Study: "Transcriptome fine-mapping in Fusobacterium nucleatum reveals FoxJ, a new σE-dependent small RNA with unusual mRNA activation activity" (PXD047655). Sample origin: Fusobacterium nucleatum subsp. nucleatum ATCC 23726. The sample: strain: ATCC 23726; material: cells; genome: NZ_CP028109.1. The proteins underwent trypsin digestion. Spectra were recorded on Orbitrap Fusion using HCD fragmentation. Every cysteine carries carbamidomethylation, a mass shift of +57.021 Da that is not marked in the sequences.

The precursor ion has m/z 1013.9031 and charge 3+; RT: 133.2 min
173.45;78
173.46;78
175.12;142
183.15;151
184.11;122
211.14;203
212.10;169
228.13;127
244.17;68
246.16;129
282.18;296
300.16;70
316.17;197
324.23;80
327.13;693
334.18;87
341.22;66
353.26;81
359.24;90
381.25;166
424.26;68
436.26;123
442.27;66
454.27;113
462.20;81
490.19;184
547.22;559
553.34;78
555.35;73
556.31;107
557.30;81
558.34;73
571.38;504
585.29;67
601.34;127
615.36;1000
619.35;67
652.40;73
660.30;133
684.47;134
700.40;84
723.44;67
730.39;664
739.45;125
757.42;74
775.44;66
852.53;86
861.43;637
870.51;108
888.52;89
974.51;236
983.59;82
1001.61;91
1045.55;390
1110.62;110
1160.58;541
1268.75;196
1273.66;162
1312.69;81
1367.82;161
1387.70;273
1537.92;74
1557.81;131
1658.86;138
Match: FSVLTAVGLLPIAVTGINIDALMN(+0.98)GAQIAR
Confidence: high, 99%
Lower-ranked matches: none in contention
PTMs: deamidation on N24
Formula: C137H231N35O40S
Calculated mass: 3038.6838 Da
Mass error: +1.2 ppm
Cleavages seen: 19 of 29
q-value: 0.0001
Protein match: Glucose-6-phosphate isomerase (pgi, D5RD71)
Residues: 207-236
Precursor neutral mass: 3038.687 Da
Stretches of unproven order: F1-V3, L4-A6, V7-G8, P11-V14, G16-I17, A26-Q27
Peaks accounted for:
615.36 → y6
730.39 → y7
861.43 → y8
1160.58 → y11
1045.55 → y10
282.18 → int PIA
1387.70 → y13
974.51 → y9
211.14 → int LP
316.17 → b3-18
381.25 → int GLLP
1273.66 → y12
183.15 → int LP-28
175.12 → y1
1658.86 → y16
1557.81 → y15
246.16 → y2
228.13 → int IN
601.34 → b6-18
870.51 → b9-18
1001.61 → b10
359.24 → y3
888.52 → b9
334.18 → b3
700.40 → b7-18
983.59 → b10-18
324.23 → int LLP
757.42 → b8-18
558.34 → y5
300.16 → int IDA
619.35 → b6
775.44 → b8
341.22 → int INI